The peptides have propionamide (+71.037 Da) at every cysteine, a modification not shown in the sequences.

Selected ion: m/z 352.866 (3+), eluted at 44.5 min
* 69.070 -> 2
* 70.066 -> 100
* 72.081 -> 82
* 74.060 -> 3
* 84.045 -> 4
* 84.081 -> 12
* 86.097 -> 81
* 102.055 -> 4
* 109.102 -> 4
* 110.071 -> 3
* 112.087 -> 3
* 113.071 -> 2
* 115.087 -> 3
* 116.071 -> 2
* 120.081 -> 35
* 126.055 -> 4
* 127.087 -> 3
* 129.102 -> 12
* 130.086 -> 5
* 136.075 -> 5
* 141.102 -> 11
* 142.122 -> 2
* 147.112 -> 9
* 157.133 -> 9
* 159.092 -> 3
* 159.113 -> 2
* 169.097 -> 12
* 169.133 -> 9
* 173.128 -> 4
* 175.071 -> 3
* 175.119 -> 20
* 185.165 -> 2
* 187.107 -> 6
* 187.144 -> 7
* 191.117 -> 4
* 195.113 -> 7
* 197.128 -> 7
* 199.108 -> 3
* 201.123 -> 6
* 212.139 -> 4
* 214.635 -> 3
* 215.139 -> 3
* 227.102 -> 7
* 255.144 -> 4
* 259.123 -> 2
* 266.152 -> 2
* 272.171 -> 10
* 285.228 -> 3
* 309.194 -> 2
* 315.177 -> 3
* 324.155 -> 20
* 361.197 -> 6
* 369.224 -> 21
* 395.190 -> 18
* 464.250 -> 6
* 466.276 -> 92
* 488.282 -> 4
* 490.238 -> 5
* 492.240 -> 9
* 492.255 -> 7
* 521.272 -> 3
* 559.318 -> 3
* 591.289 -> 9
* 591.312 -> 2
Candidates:
* APPEPVPPPR [firm]
Elemental formula: C49H77N13O13
Monoisotopic mass: 1055.5764 Da
Intensity explained: 61%
Bonds covered: 8 of 9
Species: Homo sapiens
Observed mass: 1055.576 Da
Order not shown by the fragments: A1-P2
Fragment matches:
* 69.070 -> 2 <unassigned>
* 70.066 -> 100 <imm. P>
* 72.081 -> 82 <imm. V>
* 74.060 -> 3 <unassigned>
* 84.045 -> 4 <imm. E-H2O>
* 84.081 -> 12 <unassigned>
* 86.097 -> 81 <unassigned>
* 102.055 -> 4 <imm. E>
* 109.102 -> 4 <unassigned>
* 110.071 -> 3 <unassigned>
* 112.087 -> 3 <imm. R-NH3>
* 113.071 -> 2 <unassigned>
* 115.087 -> 3 <unassigned>
* 116.071 -> 2 <unassigned>
* 120.081 -> 35 <unassigned>
* 126.055 -> 4 <unassigned>
* 127.087 -> 3 <unassigned>
* 129.102 -> 12 <unassigned>
* 130.086 -> 5 <unassigned>
* 136.075 -> 5 <unassigned>
* 141.102 -> 11 <a2+>
* 142.122 -> 2 <unassigned>
* 147.112 -> 9 <unassigned>
* 157.133 -> 9 <unassigned>
* 159.092 -> 3 <unassigned>
* 159.113 -> 2 <unassigned>
* 169.097 -> 12 <b2+>
* 169.133 -> 9 <PV-CO internal>
* 173.128 -> 4 <unassigned>
* 175.071 -> 3 <unassigned>
* 175.119 -> 20 <y1+>
* 185.165 -> 2 <unassigned>
* 187.107 -> 6 <unassigned>
* 187.144 -> 7 <unassigned>
* 191.117 -> 4 <unassigned>
* 195.113 -> 7 <PP internal>
* 197.128 -> 7 <PV internal>
* 199.108 -> 3 <PE-CO internal>
* 201.123 -> 6 <unassigned>
* 212.139 -> 4 <unassigned>
* 214.635 -> 3 <unassigned>
* 215.139 -> 3 <unassigned>
* 227.102 -> 7 <PE internal>
* 255.144 -> 4 <y2-NH3+>
* 259.123 -> 2 <unassigned>
* 266.152 -> 2 <b3+>
* 272.171 -> 10 <y2+>
* 285.228 -> 3 <unassigned>
* 309.194 -> 2 <unassigned>
* 315.177 -> 3 <unassigned>
* 324.155 -> 20 <PPE internal>
* 361.197 -> 6 <unassigned>
* 369.224 -> 21 <y3+>
* 395.190 -> 18 <b4+>
* 464.250 -> 6 <a5+>
* 466.276 -> 92 <y4+>
* 488.282 -> 4 <PVPPP internal>
* 490.238 -> 5 <unassigned>
* 492.240 -> 9 <b5+>
* 492.255 -> 7 <unassigned>
* 521.272 -> 3 <unassigned>
* 559.318 -> 3 <unassigned>
* 591.289 -> 9 <unassigned>
* 591.312 -> 2 <b6+>

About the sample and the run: Source organism: Homo sapiens. Sample conditions: strain: SH-SY5Y; material: cell lysate tryptic digest (pooled, untreated cells); treatment: tyrosinase conversion; dose: tyrosinase:peptide 1:1. Digestion of the proteins employed trypsin. What were the spectra measured on? Q Exactive.